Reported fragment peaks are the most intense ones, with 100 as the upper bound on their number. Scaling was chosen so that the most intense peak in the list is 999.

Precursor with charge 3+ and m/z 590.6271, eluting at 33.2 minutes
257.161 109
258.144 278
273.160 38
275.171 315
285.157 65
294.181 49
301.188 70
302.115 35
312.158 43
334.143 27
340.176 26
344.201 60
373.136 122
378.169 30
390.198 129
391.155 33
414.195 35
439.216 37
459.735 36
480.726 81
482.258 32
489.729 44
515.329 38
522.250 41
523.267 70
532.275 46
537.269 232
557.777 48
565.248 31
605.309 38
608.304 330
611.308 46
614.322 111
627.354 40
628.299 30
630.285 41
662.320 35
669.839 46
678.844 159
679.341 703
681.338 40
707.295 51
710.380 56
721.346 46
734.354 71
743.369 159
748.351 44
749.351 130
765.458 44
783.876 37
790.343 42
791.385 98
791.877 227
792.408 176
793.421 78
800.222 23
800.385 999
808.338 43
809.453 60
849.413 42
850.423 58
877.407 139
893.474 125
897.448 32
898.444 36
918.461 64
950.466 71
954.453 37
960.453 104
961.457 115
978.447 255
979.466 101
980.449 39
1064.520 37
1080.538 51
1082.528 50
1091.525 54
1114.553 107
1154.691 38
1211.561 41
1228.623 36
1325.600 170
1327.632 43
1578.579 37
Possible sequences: none found
Measured neutral mass: 1768.859 Da

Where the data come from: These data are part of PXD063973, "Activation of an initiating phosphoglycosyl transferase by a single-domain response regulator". Organism(s): Myxococcus xanthus DK 1622. Recorded for this sample: strain: DK1622 background; material: cells. Digestion enzyme: trypsin. Instrument: Orbitrap Exploris 480; fragmentation: HCD.